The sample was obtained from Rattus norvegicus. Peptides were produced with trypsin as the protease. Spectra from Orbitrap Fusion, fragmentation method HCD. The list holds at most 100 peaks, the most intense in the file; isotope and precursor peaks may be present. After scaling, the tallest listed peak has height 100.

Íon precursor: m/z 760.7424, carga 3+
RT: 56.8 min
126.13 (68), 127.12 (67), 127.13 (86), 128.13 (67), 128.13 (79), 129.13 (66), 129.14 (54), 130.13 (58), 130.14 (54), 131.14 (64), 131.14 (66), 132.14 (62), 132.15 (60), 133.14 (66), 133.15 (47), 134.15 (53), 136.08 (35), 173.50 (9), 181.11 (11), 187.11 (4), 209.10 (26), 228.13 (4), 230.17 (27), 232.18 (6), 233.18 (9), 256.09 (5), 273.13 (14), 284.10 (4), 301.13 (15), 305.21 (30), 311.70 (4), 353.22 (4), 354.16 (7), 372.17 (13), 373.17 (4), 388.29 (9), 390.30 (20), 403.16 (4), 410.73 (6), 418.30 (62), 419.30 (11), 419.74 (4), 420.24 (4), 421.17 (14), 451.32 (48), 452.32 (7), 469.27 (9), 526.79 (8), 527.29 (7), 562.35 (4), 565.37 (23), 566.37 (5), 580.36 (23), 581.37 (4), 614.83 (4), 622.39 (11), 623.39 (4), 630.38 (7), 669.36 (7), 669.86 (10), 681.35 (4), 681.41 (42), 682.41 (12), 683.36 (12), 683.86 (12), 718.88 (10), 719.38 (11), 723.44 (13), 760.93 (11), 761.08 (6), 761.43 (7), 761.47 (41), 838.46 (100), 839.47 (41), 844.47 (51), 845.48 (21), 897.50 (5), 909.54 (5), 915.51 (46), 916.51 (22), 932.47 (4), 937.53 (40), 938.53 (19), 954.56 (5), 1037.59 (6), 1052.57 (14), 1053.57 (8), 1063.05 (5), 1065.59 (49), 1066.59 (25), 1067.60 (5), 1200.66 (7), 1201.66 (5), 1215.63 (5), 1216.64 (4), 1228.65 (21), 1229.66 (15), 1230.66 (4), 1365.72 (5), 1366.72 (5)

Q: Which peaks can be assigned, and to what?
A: 838.46 is b(5)+, 127.13 is reporter, 128.13 is reporter, 126.13 is reporter, 127.12 is reporter, 128.13 is reporter, 129.13 is reporter, 131.14 is reporter, 133.14 is reporter, 131.14 is reporter, 418.30 is b(1)+, 132.14 is reporter, 132.15 is reporter, 130.13 is reporter, 129.14 is reporter, 130.14 is reporter, 134.15 is reporter, 844.47 is y(4)+, 1065.59 is b(7)+, 451.32 is y(1)+, 133.15 is reporter, 915.51 is y(5)+, 681.41 is y(3)+, 839.47 is b(5)+ isotope, 937.53 is b(6)+, 136.08 is imm(Y), 305.21 is intact tag, 209.10 is HA internal, 1066.59 is b(7)+ isotope, 565.37 is b(2)+, 580.36 is y(2)+, 916.51 is y(5)+ isotope, 845.48 is y(4)+ isotope, 1228.65 is b(8)+, 390.30 is a(1)+, 938.53 is b(6)+ isotope, 1229.66 is b(8)+ isotope, 301.13 is YH internal, 1052.57 is y(6)+, 421.17 is FGTD internal, 273.13 is YH-CO internal, 372.17 is YHA internal, 723.44 is b(4)+, 682.41 is y(3)+ isotope, 683.36 is b(9)++, 683.86 is b(9)++ isotope, 622.39 is b(3)+, 181.11 is HA-CO internal, 419.30 is b(1)+ isotope, 719.38 is b(10)++ isotope, 718.88 is b(10)++, 526.79 is y(6)++, 1053.57 is y(6)+ isotope, 452.32 is y(1)+ isotope, 1200.66 is a(8)+, 527.29 is y(6)++ isotope, 1037.59 is a(7)+, 1366.72 is b(9)+ isotope, 1201.66 is a(8)+ isotope, 897.50 is y(5)-H2O+, 1215.63 is y(7)+, 909.54 is a(6)+, 1365.72 is b(9)+, 1067.60 is b(7)+ 2nd isotope, 566.37 is b(2)+ isotope, 373.17 is GTDV internal, 562.35 is y(2)-H2O+, 1230.66 is b(8)+ 2nd isotope, 228.13 is VQ internal, 623.39 is b(3)+ isotope, 1216.64 is y(7)+ isotope, 581.37 is y(2)+ isotope

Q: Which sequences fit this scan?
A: [TMTpro]-IFGTDVQYHAYTEK[TMTpro], probability 0.99

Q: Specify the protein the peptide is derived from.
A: Methylsterol monooxygenase 1 (Msmo1, O35532), residues 271 to 284 (not unique: other genes encoding it, 1).